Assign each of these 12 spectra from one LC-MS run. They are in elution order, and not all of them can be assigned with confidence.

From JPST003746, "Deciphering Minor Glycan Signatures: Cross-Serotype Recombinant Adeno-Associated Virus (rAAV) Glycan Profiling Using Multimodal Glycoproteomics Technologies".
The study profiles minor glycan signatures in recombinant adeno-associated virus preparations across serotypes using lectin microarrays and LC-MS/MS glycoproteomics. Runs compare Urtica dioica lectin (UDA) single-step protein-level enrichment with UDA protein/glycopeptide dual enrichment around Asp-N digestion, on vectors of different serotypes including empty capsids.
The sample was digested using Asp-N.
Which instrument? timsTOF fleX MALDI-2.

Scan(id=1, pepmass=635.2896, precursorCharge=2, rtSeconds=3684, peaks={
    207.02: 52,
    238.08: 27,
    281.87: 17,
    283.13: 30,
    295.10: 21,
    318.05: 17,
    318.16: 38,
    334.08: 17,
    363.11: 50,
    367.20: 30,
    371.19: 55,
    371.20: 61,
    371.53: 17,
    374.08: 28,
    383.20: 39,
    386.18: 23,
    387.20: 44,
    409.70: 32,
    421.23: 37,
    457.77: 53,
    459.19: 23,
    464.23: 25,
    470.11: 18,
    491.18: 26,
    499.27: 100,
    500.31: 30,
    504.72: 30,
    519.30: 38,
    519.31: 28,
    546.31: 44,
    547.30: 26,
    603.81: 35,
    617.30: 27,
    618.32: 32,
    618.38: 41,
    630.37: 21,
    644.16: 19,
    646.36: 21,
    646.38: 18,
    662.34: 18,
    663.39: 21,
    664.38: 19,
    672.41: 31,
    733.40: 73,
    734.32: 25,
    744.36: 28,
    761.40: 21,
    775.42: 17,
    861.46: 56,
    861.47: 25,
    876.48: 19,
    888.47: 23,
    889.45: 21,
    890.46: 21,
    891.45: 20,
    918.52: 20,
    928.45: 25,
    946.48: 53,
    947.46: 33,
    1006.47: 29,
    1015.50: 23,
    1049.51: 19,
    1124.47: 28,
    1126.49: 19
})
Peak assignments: 371.20 [b(3)] | 499.27 [b(4)] | 662.34 [b(5)] | 761.40 [b(6)] | 889.45 [b(7)] | 946.48 [b(8)] | 744.36 [b(6)-NH3] | 928.45 [b(8)-H2O] | 733.40 [a(6)] | 861.46 [a(7)] | 890.46 [b(7) isotope]
Peptide: DVRQYVQGC[+45.9877]GV
Confidence: probable, 90%

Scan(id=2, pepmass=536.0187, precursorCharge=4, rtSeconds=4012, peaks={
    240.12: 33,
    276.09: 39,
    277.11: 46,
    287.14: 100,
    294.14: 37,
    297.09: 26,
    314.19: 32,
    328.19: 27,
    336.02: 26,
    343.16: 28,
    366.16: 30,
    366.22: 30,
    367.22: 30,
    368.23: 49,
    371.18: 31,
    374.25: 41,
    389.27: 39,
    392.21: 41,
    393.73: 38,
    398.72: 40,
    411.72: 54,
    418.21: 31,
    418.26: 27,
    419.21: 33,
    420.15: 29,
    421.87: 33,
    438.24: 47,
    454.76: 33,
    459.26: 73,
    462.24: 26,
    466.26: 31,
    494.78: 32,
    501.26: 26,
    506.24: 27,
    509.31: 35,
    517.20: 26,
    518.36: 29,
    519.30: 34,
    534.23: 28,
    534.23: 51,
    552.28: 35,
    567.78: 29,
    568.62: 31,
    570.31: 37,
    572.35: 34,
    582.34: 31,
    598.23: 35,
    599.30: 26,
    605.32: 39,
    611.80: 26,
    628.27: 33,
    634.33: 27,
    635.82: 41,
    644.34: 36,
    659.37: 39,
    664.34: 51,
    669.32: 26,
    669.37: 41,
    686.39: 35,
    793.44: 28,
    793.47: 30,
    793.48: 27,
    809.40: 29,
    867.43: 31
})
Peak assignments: 459.26 [y(4)] | 572.35 [y(5)] | 686.39 [y(6)] | 534.23 [b(4)] | 669.37 [y(6)-NH3] | 517.20 [b(4)-NH3] | 506.24 [a(4)]
Peptide: DDFRIKFEM[+15.9949]EQNLRQGV
Confidence: probable, 90%
PTMs: oxidation on M9
Formula: C92H145N27O30S
Calculated monoisotopic mass: 2140.0371 Da
Precursor mass error: +4.0 ppm

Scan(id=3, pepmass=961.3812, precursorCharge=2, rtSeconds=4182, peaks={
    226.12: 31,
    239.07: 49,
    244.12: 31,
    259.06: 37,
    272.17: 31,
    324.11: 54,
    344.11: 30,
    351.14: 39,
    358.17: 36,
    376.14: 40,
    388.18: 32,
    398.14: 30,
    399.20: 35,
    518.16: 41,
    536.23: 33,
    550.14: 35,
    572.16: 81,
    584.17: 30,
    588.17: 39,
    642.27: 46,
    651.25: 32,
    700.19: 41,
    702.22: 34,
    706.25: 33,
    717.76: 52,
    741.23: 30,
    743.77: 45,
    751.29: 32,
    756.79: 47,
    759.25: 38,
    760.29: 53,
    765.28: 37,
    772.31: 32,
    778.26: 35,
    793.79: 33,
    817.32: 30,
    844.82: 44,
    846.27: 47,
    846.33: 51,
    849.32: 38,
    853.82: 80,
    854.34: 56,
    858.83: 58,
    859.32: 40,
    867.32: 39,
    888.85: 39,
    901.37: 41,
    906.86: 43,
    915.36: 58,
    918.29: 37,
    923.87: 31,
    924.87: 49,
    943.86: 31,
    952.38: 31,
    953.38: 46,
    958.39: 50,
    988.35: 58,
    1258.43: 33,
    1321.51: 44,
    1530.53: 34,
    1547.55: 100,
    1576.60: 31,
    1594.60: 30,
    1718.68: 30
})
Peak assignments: 1321.51 [y(11)] | 772.31 [b(9)] | 958.39 [b(10)] | 1547.55 [b(15)] | 867.32 [b(16)++] | 923.87 [b(17)++] | 1576.60 [y(14)-NH3] | 817.32 [y(15)-NH3++] | 1530.53 [b(15)-NH3] | 765.28 [b(15)-H2O++] | 915.36 [b(17)-NH3++] | 244.12 [a(3)] | 952.38 [p-H2O++]
Peptide: DGVGNASGNWHC[+45.9877]DSTWLG
Confidence: probable, 90%

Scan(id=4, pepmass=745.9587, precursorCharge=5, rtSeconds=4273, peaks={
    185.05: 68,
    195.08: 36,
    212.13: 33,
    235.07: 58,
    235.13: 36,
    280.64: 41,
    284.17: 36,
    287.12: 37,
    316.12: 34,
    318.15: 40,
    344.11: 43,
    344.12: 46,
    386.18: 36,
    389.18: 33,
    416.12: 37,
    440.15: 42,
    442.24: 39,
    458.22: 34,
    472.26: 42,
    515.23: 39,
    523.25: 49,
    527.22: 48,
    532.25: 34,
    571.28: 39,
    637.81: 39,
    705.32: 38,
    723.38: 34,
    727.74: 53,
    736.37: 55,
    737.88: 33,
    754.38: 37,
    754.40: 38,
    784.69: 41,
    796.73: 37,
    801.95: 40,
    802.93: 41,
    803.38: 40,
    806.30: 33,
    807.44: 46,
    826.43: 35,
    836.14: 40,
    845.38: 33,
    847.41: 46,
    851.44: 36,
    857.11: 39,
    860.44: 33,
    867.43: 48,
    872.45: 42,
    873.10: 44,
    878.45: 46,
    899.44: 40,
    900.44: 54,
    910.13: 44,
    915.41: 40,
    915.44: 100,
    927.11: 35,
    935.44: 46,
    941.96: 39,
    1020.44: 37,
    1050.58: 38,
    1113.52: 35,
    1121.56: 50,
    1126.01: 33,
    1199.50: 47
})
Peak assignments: 284.17 [y(2)] | 442.24 [y(4)] | 915.44 [y(9)] | 458.22 [y(9)++] | 515.23 [y(10)++] | 736.37 [y(14)++] | 878.45 [y(25)+++] | 344.12 [b(3)] | 806.30 [b(7)] | 754.38 [y(8)-CH4SO] | 440.15 [b(4)-H2O]
Peptide: DNNNSNFTWTGASKYNLNGRESIINPGTAM[+15.9949]ASHK
Confidence: uncertain, 50%
Other contenders: DNNNSNFTWTGASKYNLNGRESIINP[+15.9949]GTAMASHK (outside chance, 5%); something else (uncertain, 45%)

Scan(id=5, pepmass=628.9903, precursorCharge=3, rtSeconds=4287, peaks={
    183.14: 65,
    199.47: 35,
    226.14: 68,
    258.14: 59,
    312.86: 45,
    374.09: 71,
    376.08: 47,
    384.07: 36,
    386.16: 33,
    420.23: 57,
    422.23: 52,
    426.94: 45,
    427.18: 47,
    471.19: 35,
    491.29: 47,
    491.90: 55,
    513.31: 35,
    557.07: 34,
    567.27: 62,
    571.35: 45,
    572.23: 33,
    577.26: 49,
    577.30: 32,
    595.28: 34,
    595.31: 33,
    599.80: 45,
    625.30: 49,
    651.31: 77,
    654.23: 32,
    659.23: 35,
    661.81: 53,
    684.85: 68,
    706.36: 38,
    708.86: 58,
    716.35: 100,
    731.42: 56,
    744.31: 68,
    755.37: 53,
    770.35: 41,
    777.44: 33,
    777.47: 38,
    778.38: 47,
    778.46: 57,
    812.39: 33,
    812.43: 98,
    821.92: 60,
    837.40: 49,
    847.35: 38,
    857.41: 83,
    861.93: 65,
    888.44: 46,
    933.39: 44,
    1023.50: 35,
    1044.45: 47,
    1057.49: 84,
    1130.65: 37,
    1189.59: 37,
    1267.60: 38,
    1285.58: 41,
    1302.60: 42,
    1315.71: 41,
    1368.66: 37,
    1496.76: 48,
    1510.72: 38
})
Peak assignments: 837.40 [y(7)] | 1189.59 [y(10)] | 595.28 [y(10)++] | 716.35 [y(12)++] | 1510.72 [b(13)] | 258.14 [y(2)-H2O] | 1044.45 [y(9)-NH3] | 812.43 [y(14)-H2O++]
Peptide: DKPLLEKSHC[+45.9877]IAEVEK
Confidence: probable, 90%

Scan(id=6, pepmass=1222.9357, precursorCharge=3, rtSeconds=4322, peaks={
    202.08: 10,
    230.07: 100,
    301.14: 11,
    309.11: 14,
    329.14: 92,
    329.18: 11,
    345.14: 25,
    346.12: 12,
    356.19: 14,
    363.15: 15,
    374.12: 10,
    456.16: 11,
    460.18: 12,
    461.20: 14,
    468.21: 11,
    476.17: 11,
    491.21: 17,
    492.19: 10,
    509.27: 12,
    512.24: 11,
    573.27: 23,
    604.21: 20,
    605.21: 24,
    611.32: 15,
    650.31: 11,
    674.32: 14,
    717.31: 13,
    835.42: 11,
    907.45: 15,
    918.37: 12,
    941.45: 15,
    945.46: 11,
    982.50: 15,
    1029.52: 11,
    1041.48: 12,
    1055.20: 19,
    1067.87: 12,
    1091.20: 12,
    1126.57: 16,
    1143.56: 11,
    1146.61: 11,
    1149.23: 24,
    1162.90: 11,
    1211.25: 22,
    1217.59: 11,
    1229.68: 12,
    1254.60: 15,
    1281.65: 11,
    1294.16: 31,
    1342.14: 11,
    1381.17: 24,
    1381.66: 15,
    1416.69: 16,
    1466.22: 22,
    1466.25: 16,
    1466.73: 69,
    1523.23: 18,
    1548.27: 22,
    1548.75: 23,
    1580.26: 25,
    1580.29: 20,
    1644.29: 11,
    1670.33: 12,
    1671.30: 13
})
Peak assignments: 835.42 [y(8)] | 982.50 [y(19)++] | 329.14 [b(3)] | 460.18 [b(4)] | 573.27 [b(5)] | 674.32 [b(6)] | 918.37 [b(8)] | 1381.17 [b(25)++] | 1416.69 [b(26)++] | 1466.22 [b(27)++] | 1523.23 [b(28)++] | 363.15 [y(4)-H2O] | 491.21 [y(5)-H2O] | 492.19 [y(5)-NH3] | 941.45 [b(17)-H2O++] | 329.18 [int. LQS] | 346.12 [int. TDE] | 356.19 [int. NLQ] | 374.12 [int. DEE] | 461.20 [int. MITD] | 1466.73 [b(27)++ isotope]
Peptide: DNVMITDEEEIKATNPVATERFGTVAVNLQSSST
Confidence: probable, 90%
PTMs: none
Formula: C154H252N42O59S
Calculated monoisotopic mass: 3665.7730 Da
Precursor mass error: +3.3 ppm

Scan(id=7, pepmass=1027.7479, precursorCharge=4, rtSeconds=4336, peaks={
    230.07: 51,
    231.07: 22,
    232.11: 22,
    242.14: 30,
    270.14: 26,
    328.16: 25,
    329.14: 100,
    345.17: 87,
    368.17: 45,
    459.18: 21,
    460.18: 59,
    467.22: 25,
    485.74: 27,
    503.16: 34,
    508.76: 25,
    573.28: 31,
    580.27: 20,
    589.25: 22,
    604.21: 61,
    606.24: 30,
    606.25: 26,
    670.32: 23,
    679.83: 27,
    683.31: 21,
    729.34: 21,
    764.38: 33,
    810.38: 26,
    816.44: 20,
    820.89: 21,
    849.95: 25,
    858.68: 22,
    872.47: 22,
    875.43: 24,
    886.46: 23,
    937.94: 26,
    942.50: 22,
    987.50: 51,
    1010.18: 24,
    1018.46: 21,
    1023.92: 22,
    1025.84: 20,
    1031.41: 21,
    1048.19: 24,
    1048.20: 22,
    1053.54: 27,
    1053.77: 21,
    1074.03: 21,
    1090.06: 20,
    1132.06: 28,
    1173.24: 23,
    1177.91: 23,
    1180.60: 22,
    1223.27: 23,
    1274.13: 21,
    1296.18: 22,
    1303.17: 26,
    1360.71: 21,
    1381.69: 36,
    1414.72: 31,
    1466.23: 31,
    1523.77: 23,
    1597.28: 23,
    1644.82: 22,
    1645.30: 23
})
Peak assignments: 345.17 [y(4)] | 329.14 [b(3)] | 460.18 [b(4)] | 573.28 [b(5)] | 1466.23 [b(27)++] | 1053.54 [b(29)+++]
Peptide: DNVMITDEEEIKATNPVATERFGTVAVNLQSSSTDPATG
Confidence: uncertain, 60%
Other contenders: something else (uncertain, 40%)

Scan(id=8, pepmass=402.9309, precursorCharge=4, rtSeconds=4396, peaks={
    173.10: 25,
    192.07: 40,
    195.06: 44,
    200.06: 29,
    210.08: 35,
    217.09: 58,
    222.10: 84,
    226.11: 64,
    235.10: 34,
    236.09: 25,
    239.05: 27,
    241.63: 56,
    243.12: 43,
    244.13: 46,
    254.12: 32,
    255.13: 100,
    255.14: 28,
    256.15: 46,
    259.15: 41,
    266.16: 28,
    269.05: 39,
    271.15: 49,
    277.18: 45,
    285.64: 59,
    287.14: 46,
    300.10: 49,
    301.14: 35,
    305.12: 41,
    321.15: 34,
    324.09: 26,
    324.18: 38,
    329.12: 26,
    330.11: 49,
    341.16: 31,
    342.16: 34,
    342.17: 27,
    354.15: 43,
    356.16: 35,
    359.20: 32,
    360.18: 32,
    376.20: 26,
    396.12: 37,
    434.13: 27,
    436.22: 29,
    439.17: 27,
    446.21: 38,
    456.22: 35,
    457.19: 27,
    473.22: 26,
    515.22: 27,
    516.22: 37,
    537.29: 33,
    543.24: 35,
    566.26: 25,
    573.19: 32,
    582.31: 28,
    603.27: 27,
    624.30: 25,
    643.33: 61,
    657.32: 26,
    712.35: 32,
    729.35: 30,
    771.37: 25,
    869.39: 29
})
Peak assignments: 359.20 [y(3)] | 643.33 [y(5)] | 255.14 [y(2)-NH3] | 342.17 [y(3)-NH3] | 516.22 [b(4)-NH3]
Peptide: DFNRFHC[+45.9877]HFSPR
Confidence: uncertain, 60%
Other contenders: something else (uncertain, 40%)

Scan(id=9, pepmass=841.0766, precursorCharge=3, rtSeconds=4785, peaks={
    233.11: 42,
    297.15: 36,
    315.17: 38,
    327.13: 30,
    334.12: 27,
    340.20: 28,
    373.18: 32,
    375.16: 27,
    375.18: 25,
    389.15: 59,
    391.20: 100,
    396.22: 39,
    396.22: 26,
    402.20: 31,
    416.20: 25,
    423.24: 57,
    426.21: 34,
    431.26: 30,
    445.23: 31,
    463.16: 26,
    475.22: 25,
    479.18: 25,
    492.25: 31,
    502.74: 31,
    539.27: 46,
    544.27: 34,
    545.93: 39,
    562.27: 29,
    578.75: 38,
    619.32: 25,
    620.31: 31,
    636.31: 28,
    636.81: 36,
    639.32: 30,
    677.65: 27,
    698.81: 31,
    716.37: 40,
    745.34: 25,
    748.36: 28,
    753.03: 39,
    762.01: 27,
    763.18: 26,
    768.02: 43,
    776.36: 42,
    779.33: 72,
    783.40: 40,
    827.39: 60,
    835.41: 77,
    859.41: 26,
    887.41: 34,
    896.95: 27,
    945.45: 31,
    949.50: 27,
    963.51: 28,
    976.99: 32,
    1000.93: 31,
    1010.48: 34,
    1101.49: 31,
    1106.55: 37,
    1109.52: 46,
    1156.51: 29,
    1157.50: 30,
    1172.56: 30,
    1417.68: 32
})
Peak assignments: 391.20 [b(3)] | 1156.51 [b(10)] | 578.75 [b(10)++] | 1109.52 [b(21)++] | 544.27 [y(12)-H2O++] | 373.18 [b(3)-H2O] | 748.36 [b(6)-H2O] | 835.41 [p-NH3+++]
Peptide: DKFFPMSGVM[+15.9949]IFGKESAGASNTAL
Confidence: uncertain, 45%
Other contenders: DKFFPM[+15.9949]SGVMIFGKESAGASNTAL (outside chance, 15%); something else (uncertain, 40%)

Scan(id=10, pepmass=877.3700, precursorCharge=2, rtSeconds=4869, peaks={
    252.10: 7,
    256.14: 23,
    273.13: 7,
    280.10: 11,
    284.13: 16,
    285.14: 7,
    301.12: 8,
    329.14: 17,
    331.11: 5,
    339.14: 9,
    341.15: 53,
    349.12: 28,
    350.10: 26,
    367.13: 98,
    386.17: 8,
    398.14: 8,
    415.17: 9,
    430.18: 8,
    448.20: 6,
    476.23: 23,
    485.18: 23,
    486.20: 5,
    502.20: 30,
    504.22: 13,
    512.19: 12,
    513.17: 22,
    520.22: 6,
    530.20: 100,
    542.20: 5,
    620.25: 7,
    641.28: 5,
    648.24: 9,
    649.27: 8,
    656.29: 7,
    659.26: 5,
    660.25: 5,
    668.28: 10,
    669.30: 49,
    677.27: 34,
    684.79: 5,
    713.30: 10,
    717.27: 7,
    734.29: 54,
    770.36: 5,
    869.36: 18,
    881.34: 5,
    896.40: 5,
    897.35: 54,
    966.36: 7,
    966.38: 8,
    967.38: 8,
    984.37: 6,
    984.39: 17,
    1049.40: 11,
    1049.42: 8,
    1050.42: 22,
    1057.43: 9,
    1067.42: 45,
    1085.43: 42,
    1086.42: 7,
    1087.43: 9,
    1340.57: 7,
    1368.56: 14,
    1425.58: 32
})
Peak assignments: 329.14 [y(2)] | 386.17 [y(3)] | 669.30 [y(5)] | 770.36 [y(6)] | 367.13 [b(3)] | 530.20 [b(4)] | 677.27 [b(5)] | 734.29 [b(6)] | 897.35 [b(7)] | 984.39 [b(8)] | 1085.43 [b(9)] | 1368.56 [b(11)] | 684.79 [b(11)++] | 1425.58 [b(12)] | 713.30 [b(12)++] | 349.12 [b(3)-H2O] | 350.10 [b(3)-NH3] | 512.19 [b(4)-H2O] | 513.17 [b(4)-NH3] | 659.26 [b(5)-H2O] | 660.25 [b(5)-NH3] | 717.27 [b(6)-NH3] | 966.38 [b(8)-H2O] | 1067.42 [b(9)-H2O] | 339.14 [a(3)] | 502.20 [a(4)] | 649.27 [a(5)] | 869.36 [a(7)] | 1057.43 [a(9)] | 1340.57 [a(11)] | 415.17 [int. NHY] | 448.20 [int. HYF] | 504.22 [int. PWGY] | 967.38 [b(8)-H2O isotope]
Peptide: DNHYFGYSTPWGYF
Confidence: secure, 99%
PTMs: none
Formula: C86H100N18O23
Calculated monoisotopic mass: 1752.7209 Da
Precursor mass error: +2.6 ppm

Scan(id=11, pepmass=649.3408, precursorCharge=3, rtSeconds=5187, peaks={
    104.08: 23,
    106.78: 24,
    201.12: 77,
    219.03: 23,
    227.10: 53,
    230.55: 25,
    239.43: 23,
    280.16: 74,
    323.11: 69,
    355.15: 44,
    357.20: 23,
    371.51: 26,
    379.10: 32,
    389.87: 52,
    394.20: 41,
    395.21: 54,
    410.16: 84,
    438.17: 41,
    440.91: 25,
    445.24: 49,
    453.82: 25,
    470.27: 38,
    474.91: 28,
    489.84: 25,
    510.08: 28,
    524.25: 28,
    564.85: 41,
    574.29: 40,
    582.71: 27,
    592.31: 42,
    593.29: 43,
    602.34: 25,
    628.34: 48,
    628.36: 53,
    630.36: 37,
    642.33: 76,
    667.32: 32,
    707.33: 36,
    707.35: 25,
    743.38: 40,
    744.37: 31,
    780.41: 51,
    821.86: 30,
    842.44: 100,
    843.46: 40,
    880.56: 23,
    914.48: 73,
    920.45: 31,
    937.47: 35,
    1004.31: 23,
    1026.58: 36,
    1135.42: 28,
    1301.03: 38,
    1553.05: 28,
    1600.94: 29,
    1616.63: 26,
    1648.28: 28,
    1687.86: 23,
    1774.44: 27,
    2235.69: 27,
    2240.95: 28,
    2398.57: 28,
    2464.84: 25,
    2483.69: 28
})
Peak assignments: none made
Peptide: unidentified

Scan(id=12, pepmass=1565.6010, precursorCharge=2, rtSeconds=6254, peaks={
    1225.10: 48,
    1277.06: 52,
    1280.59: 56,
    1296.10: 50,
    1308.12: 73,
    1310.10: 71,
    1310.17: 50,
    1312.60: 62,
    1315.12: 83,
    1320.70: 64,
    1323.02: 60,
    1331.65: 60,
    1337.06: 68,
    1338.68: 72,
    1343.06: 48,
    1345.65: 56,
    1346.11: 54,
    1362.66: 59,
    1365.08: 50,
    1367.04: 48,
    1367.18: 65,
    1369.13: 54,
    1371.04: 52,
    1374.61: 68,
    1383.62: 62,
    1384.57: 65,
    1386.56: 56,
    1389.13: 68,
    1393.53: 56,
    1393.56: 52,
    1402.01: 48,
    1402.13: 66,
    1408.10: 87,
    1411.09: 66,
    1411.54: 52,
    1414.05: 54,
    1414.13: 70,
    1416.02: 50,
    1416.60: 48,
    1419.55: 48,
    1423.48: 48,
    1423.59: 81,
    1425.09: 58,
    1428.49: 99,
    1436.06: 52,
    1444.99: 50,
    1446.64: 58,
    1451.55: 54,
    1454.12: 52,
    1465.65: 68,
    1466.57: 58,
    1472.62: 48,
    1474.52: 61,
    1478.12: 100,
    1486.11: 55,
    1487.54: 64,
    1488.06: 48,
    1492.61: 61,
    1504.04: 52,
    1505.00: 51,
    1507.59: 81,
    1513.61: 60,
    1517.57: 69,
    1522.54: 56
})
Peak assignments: none made
Peptide: not identified